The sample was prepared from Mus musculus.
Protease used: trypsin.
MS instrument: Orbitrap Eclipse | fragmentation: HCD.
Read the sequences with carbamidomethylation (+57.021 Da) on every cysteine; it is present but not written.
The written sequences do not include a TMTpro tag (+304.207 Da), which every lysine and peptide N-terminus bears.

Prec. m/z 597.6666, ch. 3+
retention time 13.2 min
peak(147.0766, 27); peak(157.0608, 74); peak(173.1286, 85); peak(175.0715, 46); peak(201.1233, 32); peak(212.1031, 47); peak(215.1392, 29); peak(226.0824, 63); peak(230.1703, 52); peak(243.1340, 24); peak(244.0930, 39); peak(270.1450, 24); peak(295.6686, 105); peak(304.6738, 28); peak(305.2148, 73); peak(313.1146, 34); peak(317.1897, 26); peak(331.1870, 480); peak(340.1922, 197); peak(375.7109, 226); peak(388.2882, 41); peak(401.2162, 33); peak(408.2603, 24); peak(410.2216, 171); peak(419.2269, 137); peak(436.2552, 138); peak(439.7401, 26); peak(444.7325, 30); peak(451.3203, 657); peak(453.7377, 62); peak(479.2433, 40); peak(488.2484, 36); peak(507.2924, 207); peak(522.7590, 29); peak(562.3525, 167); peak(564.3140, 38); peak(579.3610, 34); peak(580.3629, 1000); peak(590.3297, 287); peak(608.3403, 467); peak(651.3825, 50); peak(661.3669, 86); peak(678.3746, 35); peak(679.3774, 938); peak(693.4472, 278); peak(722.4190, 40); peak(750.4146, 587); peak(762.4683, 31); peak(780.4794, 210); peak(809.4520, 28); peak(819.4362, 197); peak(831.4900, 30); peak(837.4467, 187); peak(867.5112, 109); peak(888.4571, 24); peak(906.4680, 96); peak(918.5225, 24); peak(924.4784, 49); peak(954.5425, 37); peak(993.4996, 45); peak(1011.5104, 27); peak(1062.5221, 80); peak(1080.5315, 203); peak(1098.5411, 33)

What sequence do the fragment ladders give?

Precursor record: m/z 597.6666 | charge 3+ | neutral mass 1789.978 Da.

Beginning at water plus a proton (19.018), read the y ions from the C-terminus:
y1 451.3203: +432.3025 = K(+304.21)
y2 580.3629: +129.0426 = E
y3 693.4472: +113.0843 = L/I
y4 780.4794: +87.0322 = S
y5 867.5112: +87.0318 = S
y6 954.5425: +87.0313 = S
MH+ - last y ion: 836.44 = unidentified residues

With a proton (1.007) as the starting point, the b ladder from the N-terminus reads:
b1 436.2552: +435.2479 = M with the terminal +304.21
b2 507.2924: +71.0372 = A
b3 608.3403: +101.0479 = T
b4 679.3774: +71.0371 = A
b5 750.4146: +71.0372 = A
b6 837.4467: +87.0321 = S
b7 924.4784: +87.0317 = S
b8 1011.5104: +87.0320 = S
b9 1098.5411: +87.0307 = S
MH+ less water exceeds the last b ion by 674.43, corresponding to unidentified residues

The match is the peptide MATAASSSSLEK. Its calculated mass is 1789.974 Da. The ladders do not distinguish L from I.

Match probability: 99%
Peak identities:
- 580.36: y2
- 679.38: b4
- 451.32: y1
- 750.41: b5
- 608.34: b3
- 590.33: b3-H2O
- 693.45: y3
- 780.48: y4
- 507.29: b2
- 1080.53: b9-H2O
- 819.44: b6-H2O
- 837.45: b6
- 562.35: y2-H2O
- 436.26: b1
- 867.51: y5
- 906.47: b7-H2O
- 661.37: b4-H2O
- 173.13: internal SL-CO
- 157.06: internal SS-H2O
- 305.21: tag ion
- 651.38: a4
- 924.48: b7
- 175.07: internal SS
- 993.50: b8-H2O
- 722.42: a5
- 954.54: y6
- 678.37: y11^2
- 1098.54: b9
- 201.12: internal SL
- 762.47: y4-H2O
- 215.14: internal LE-CO
- 809.45: a6
- 147.08: internal SS-CO
- 1011.51: b8
- 243.13: internal LE
- 408.26: a1